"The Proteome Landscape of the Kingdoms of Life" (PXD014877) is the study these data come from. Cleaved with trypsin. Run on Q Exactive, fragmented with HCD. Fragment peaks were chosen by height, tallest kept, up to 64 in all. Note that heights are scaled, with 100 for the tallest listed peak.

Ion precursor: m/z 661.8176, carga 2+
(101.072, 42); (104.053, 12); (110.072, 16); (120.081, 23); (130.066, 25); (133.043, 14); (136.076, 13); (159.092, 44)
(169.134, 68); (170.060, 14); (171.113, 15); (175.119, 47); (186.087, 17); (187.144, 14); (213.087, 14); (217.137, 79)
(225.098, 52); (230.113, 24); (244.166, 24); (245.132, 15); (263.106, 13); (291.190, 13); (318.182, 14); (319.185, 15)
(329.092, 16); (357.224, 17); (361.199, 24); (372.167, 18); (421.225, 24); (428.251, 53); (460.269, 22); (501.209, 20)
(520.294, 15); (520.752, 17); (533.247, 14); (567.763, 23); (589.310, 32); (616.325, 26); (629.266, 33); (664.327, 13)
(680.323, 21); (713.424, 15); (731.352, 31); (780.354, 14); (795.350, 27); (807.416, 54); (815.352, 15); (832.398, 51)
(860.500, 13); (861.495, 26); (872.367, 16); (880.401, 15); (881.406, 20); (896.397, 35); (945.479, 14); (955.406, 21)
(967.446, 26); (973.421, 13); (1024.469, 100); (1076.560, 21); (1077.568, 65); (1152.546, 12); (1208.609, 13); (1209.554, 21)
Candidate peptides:
#1 LGQGC(cam)FAEVWR [confident]
Elemental formula: C59H87N17O16S
Calculated mass: 1321.6237 Da
Share of listed intensity explained: 29%
Cleavages seen: 9 of 10
Source protein: Tyrosine-protein kinase Fyn (FYN, Q05876)
Position in protein: 274-284
Species: Gallus gallus
Order not fixed by the main ion series: F6-A7
What each peak is: y8+ = 1024.469, y6+ = 807.416, y1+ = 175.119, imm. W = 159.092, imm. Q = 101.072, y4+ = 589.310, y7+ = 967.446, y2+ = 361.199, imm. F = 120.081, y9-H2O++ = 567.763, y3+ = 460.269, y10+ = 1209.554, b2+ = 171.113, imm. C(cam) = 133.043
Further peaks fit a co-eluting peptide: SHFEQWGTLTDC(cam)VVM(ox)R (3+, m/z 661.30): b2+ = 225.098, b3+ = 372.167, y3+ = 421.225, b4+ = 501.209, y4+ = 520.294, b5+ = 629.266, y5+ = 680.323, y6+ = 795.350, b6+ = 815.352, b7+ = 872.367, y7+ = 896.397, b8+ = 973.421